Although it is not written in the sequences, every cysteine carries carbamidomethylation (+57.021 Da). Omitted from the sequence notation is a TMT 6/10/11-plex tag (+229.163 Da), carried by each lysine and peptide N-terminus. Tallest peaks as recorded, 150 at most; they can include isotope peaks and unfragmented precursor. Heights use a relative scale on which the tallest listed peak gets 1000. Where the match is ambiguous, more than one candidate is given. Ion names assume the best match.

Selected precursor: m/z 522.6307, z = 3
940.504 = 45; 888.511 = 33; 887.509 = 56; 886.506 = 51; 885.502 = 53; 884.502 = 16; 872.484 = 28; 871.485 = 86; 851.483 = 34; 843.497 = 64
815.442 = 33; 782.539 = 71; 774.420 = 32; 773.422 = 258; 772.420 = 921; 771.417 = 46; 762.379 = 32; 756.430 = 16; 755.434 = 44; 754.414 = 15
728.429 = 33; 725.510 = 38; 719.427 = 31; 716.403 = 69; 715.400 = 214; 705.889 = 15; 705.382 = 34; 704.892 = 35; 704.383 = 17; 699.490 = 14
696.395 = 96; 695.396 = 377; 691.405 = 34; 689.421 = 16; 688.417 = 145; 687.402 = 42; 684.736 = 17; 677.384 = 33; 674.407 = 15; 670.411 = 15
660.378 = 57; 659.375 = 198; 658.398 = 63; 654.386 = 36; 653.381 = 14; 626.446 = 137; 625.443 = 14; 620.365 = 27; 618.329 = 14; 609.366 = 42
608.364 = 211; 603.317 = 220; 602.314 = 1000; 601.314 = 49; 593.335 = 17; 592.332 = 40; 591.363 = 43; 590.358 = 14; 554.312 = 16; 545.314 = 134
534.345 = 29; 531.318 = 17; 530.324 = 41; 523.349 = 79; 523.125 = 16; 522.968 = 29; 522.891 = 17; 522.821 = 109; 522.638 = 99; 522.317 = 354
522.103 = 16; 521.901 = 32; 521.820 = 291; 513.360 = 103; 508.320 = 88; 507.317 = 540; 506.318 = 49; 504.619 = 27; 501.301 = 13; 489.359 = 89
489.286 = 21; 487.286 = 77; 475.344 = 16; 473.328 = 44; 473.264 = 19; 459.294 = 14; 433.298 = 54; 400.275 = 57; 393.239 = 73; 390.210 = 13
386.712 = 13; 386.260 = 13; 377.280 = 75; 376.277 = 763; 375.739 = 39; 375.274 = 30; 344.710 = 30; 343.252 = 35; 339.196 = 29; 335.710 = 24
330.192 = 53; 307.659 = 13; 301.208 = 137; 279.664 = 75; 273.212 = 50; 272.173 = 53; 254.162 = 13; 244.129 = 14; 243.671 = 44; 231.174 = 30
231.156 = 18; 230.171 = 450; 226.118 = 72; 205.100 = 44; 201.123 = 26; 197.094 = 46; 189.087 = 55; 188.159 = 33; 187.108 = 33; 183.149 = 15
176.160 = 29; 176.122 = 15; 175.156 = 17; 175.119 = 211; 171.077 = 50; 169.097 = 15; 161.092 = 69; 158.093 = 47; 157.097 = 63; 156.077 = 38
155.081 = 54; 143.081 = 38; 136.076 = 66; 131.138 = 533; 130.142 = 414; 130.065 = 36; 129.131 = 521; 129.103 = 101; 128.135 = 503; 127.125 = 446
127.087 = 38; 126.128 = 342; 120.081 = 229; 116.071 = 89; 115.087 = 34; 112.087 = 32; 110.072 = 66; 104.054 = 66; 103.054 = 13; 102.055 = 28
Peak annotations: 376.277 (y1 +K), 507.317 (y2 +M), 254.162 (y2++), 608.364 (y3 +T), 695.396 (y4 +S), 851.483 (y6 +GV), 301.208 (b1 +A), 487.286 (b2 +W), 602.314 (b3 +D), 715.400 (b4 +I), 772.420 (b5 +G), 871.485 (b6 +V), 590.358 (y3-H2O), 677.384 (y4-H2O), 339.196 (y4-H2O++), 754.414 (b5-H2O), 940.504 (b7-H2O), 273.212 (a1), 459.294 (a2), 687.402 (a4), 843.497 (a6), 129.103 (int GV-CO), 157.097 (int GV), 161.092 (int ST-CO), 169.097 (int VS-H2O), 171.077 (int ST-H2O), 187.108 (int VS), 189.087 (int ST), 226.118 (int GVS-H2O), 244.129 (int GVS), 104.054 (imm. M), 230.171 (intact tag), 126.128 (reporter ion), 127.125 (reporter ion), 128.135 (reporter ion), 129.131 (reporter ion), 130.142 (reporter ion), 131.138 (reporter ion), 231.174 (intact tag M+1), 377.280 (y1 M+1), 508.320 (y2 M+1), 603.317 (b3 M+1), 609.366 (y3 M+1), 696.395 (y4 M+1), 716.403 (b4 M+1), 773.422 (b5 M+1), 774.420 (b5 M+2), 872.484 (b6 M+1)
Proposed peptide: AWDIGVSTMK
Est. probability: 0.99
Runners-up: none close
Mods: only the fixed ones
Formula: C65[13C]8H118N14[15N]2O19S
Theoretical neutral mass: 1564.8689 Da
Precursor mass error: +0.9 ppm
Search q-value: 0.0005
Protein's organism: Mus musculus
Measured neutral mass: 1564.870 Da
Order not fixed by the main ion series: none
Further peaks fit a co-eluting peptide: GILLVGPPGTGK/3 at m/z 523.01, with 400.275 (b2), 433.298 (y2), 513.360 (b3), 534.345 (y3), 591.363 (y4), 626.446 (b4), 688.417 (y5), 725.510 (b5), 782.539 (b6)

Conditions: The sample originates from Mus musculus. Conditions of this sample: material: bone marrow myeloid progenitor cells (Lineage- Sca1- Kit+); genotypes mixed: control (Elp3 floxed) and Elp3-deficient (Elp3 floxed vav-iCre), 3 each. Proteins were cut into peptides with trypsin. Instrument of acquisition: Q Exactive.